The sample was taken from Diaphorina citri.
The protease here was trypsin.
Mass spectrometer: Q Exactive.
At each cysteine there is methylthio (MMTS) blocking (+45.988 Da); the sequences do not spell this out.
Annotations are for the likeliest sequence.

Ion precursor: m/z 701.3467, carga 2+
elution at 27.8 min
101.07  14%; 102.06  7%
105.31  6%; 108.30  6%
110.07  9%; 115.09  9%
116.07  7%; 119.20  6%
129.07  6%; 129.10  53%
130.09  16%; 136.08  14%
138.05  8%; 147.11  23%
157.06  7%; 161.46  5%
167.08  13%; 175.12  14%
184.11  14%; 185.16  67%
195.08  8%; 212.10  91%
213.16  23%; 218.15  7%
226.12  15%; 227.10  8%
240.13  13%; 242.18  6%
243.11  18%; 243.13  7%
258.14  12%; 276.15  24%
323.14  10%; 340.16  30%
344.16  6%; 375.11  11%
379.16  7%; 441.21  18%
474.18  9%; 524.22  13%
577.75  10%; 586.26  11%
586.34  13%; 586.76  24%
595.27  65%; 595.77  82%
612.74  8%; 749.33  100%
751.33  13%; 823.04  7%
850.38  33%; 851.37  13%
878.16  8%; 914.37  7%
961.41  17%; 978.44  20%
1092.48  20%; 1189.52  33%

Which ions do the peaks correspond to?
y1 +K 147.11 | y2 +E 276.15 | y4 +CV 524.22 | y6 +PQ 749.33 | y7 +T 850.38 | y8 +Q 978.44 | y9 +N 1092.48 | y10 +P 1189.52 | y10++ 595.27 | b2 +IV 213.16 | y1-H2O 129.10 | y1-NH3 130.09 | y2-H2O 258.14 | y8-NH3 961.41 | y10-H2O++ 586.26 | y10-NH3++ 586.76 | a2 185.16 | int(PN-CO) 184.11 | int(PN) 212.10 | int(PQ) 226.12 | int(NQ) 243.11 | int(PNQ) 340.16 | int(NQT) 344.16 | int(PQC) 375.11 | int(PNQT) 441.21 | int(PQCV) 474.18 | Q immonium 101.07 | E immonium 102.06 | y10++ M+1 595.77

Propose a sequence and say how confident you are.
IVPNQTPQCVEK
Confidence in the match: 99%

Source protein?
LOW QUALITY PROTEIN: cytosolic non-specific dipeptidase-like (LOC103517370, A0A3Q0JA43), residues 259 to 270.